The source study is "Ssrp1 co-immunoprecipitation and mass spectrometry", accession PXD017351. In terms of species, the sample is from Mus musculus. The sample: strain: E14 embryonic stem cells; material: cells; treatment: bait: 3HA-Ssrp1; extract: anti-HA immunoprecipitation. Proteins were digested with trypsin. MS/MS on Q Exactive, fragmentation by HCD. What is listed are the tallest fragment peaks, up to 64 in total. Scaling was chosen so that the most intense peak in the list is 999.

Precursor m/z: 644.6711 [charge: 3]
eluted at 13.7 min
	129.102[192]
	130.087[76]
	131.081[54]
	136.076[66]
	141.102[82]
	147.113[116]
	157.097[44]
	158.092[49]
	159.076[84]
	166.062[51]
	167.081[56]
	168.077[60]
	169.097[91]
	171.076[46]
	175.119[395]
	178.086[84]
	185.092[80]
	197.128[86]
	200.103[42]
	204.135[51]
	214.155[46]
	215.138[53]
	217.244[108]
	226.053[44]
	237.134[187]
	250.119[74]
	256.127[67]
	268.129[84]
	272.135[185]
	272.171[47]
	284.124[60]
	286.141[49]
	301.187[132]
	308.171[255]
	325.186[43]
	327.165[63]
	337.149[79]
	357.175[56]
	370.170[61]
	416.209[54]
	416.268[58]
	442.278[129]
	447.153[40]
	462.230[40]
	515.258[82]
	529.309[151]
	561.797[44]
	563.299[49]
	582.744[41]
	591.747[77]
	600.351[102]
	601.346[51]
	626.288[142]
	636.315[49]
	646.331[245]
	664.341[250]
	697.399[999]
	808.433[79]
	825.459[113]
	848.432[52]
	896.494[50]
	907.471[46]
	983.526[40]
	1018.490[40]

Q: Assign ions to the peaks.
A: {"131.081": "internal SA-CO", "141.102": "internal AP-CO", "157.097": "internal PS-CO", "158.092": "y1-NH3", "159.076": "internal SA", "167.081": "internal PS-H2O", "169.097": "internal AP", "175.119": "y1", "185.092": "internal PS", "197.128": "internal PV", "200.103": "internal AQ", "237.134": "b2", "256.127": "internal APS", "268.129": "internal TPS-H2O", "286.141": "internal TPS", "308.171": "b3", "327.165": "internal APSA", "357.175": "internal PSAT", "442.278": "y4", "529.309": "y5", "563.299": "b6", "600.351": "y6", "646.331": "b7-H2O", "664.341": "b7", "697.399": "y7", "808.433": "y8-NH3", "825.459": "y8", "848.432": "b9", "896.494": "y9", "983.526": "y10", "1018.490": "b11-H2O"}

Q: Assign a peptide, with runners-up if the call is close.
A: VHAPSATPSTSAQPASPVAR (firm, 99%)